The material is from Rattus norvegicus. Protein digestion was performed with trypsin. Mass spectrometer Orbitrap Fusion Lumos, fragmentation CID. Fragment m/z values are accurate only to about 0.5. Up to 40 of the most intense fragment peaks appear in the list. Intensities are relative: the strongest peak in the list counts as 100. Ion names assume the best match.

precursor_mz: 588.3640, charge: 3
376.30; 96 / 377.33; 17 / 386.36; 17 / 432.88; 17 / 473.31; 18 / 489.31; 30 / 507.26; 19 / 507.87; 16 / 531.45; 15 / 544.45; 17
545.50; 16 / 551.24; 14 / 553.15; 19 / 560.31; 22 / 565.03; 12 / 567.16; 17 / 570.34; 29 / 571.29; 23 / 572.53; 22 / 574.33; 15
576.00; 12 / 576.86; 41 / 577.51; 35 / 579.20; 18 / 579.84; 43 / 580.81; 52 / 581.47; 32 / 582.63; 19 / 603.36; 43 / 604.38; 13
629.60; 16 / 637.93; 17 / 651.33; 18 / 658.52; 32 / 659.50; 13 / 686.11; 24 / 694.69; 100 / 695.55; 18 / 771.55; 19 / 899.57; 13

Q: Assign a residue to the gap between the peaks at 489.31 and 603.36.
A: It works out to 114.05, which fits asparagine (N) (residue mass 114.04).

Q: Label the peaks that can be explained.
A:
mz,ion
376.30,y1 +K[TMT6plex]
489.31,y2 +L
603.36,y3 +N
432.88,y5²⁺ +NF
658.52,b4
771.55,b5 +L
386.36,b5²⁺
899.57,b6 +Q
507.26,b7²⁺ +N
580.81,b8²⁺ +F
637.93,b9²⁺ +N
694.69,b10²⁺ +L
377.33,y1 isotope
604.38,y3 isotope
659.50,b4 isotope

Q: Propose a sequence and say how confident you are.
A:
- [TMT6plex]-LTTILQNFNLK[TMT6plex]	99%

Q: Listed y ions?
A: y1, y2, y3 and y5.